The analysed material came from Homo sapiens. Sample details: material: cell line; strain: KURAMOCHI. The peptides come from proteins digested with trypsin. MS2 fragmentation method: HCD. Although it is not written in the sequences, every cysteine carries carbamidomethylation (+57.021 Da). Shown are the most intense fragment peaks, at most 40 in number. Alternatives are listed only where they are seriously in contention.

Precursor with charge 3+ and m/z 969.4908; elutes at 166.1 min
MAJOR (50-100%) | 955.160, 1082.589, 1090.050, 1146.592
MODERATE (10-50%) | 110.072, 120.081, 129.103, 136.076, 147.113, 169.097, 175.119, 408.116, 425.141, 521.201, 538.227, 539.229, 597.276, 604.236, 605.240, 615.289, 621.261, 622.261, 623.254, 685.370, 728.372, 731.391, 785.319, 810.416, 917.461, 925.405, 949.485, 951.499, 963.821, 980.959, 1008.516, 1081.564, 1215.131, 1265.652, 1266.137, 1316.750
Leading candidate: (carb)-LGYTHLYSSTQVSVRPLQHTQYER
Posterior probability: 0.90
Formula: C128H196N38O40 | Precursor mass error: +1.2 ppm | Bonds covered: 7 of 23 | From protein: Dolichyl-diphosphooligosaccharide--protein glycosyltransferase 48 kDa subunit (DDOST, P39656) | Protein positions: 397-420 | Measured neutral mass: 2905.451 Da | Residues the ladder does not order: G2-Y3, S8-E23
Fragment matches: 110.07 (immonium H), 129.10 (a(1)), 136.08 (immonium Y), 175.12 (y(1)), 597.28 (b(5)-H2O), 615.29 (b(5)), 728.37 (b(6)), 917.46 (y(23) 3+), 963.82 (parent-NH3 3+), 1008.52 (y(17) 2+), 1090.05 (y(18) 2+), 1146.59 (y(19) 2+), 1215.13 (y(20) 2+), 1265.65 (y(21) 2+)